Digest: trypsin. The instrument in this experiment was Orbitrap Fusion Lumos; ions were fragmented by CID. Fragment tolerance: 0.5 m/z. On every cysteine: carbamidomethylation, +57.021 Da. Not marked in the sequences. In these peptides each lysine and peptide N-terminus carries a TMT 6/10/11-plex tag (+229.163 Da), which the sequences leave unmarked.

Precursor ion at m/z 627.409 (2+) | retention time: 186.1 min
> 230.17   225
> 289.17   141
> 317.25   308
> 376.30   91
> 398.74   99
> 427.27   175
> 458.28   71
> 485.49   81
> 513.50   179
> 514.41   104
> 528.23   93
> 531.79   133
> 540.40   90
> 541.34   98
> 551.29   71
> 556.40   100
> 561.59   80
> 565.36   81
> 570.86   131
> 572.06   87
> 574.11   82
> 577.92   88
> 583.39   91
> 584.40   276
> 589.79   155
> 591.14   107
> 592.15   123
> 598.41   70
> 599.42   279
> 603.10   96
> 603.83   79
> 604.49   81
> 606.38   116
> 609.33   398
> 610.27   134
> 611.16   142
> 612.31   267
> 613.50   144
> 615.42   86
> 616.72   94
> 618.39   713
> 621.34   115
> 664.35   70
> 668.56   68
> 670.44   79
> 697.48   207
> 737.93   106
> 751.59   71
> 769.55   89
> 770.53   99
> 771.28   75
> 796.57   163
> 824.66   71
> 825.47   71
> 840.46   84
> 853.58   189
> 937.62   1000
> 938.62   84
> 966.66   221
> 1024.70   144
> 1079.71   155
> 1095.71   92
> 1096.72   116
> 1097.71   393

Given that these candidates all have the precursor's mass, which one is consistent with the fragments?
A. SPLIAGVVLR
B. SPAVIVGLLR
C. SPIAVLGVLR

B, which is SPAVIVGLLR.

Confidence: 99%
Fragment annotation: a1 at 289.17 | b1 at 317.25 | y4 at 458.28 | y5-17 at 540.40 | a4 at 556.40 | b4 at 584.40 | parent-18^2 at 618.39 | y6 at 670.44 | b5 at 697.48 | y7-18 at 751.59 | y7 at 769.55 | b6 at 796.57 | y8 at 840.46 | b7 at 853.58 | y9 at 937.62 | y9 isotope at 938.62 | b8 at 966.66 | b9 at 1079.71